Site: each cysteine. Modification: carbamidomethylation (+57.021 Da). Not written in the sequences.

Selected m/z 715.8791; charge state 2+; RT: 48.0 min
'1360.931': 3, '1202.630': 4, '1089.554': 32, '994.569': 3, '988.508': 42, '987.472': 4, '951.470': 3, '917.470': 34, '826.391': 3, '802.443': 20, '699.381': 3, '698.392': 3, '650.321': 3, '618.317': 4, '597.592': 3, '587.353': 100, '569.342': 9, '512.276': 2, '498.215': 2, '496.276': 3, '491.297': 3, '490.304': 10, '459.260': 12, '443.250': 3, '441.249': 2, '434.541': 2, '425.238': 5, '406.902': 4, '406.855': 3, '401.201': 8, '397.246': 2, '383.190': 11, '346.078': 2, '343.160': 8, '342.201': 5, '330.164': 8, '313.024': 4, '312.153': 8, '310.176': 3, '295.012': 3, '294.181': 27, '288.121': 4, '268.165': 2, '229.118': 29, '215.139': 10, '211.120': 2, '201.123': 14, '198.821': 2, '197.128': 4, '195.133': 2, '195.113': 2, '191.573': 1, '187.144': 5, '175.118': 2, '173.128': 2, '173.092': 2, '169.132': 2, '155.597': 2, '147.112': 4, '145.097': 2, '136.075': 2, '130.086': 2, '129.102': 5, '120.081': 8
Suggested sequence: LDLTADSQPPVFK
ID confidence: 99%
Monoisotopic mass: 1429.7453 Da
Share of listed intensity explained: 78%
Cleavages seen: 9 of 12
Taxon: Homo sapiens
Precursor neutral mass: 1429.744 Da
Stretches of unproven order: L1-D2, S7-Q8, P10-V11
Annotated peaks: 587.353 y5 | 988.508 y9 | 917.470 y8 | 1089.554 y10 | 229.118 b2 | 294.181 y2 | 802.443 y7 | 201.123 a2 | 215.139 internal LT | 490.304 y4 | 401.201 internal DLTA | 312.153 internal DLT-H2O | 120.081 F immonium | 330.164 internal DLT | 425.238 b4-H2O | 129.102 y1-H2O | 342.201 b3 | 187.144 internal LT-CO | 288.121 internal TAD | 197.128 internal PV | 1202.630 y11 | 147.112 y1 | 443.250 b4 | 826.391 b8-H2O | 496.276 b5-H2O | 130.086 y1-NH3 | 441.249 internal PPVF | 173.092 internal TA | 195.113 internal PP | 169.132 internal PV-CO | 145.097 internal TA-CO

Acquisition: Organism: Homo sapiens. The experiment used HCD for fragmentation.